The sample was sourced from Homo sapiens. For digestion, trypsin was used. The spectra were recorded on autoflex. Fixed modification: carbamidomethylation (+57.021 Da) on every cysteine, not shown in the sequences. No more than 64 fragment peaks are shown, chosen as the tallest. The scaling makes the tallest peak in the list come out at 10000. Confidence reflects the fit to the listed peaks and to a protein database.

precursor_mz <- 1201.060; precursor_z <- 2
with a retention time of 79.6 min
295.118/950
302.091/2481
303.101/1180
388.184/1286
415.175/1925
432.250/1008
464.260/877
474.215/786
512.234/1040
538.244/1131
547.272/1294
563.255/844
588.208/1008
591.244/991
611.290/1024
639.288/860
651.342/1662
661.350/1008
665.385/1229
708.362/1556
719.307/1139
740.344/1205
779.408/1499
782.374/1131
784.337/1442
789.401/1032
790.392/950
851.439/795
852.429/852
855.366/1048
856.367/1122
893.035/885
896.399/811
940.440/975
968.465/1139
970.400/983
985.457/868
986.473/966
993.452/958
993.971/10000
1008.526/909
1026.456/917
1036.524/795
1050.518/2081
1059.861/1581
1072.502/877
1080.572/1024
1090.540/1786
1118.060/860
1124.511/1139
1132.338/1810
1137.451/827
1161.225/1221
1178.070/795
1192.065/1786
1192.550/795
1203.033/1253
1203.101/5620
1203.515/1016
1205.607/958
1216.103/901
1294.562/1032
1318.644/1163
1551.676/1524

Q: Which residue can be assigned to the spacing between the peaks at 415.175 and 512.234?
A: The gap amounts to 97.059; the matching residue is proline (P) at residue mass 97.053.

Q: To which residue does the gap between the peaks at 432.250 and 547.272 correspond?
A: They sit 115.022 apart, and that matches aspartate (D) (residue mass 115.027).

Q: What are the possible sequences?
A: DGELPVEDDIDLSDVELDDLGK
Probability: 99%

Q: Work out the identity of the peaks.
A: [(432.250, "y4"), (547.272, "y5"), (789.401, "y7"), (1090.540, "y10"), (1318.644, "y12"), (993.971, "y18^2"), (1050.518, "y19^2"), (415.175, "b4"), (512.234, "b5"), (740.344, "b7"), (855.366, "b8"), (970.400, "b9"), (986.473, "y9-NH3"), (1072.502, "y10-H2O"), (985.457, "y18-NH3^2"), (1192.065, "precursor-H2O^2"), (1192.550, "precursor-NH3^2"), (856.367, "b8 13C")]

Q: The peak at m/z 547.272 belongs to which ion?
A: m/z: 547.272 | Ion: y5 | Description: the last 5 residues (DDLGK), charge 1+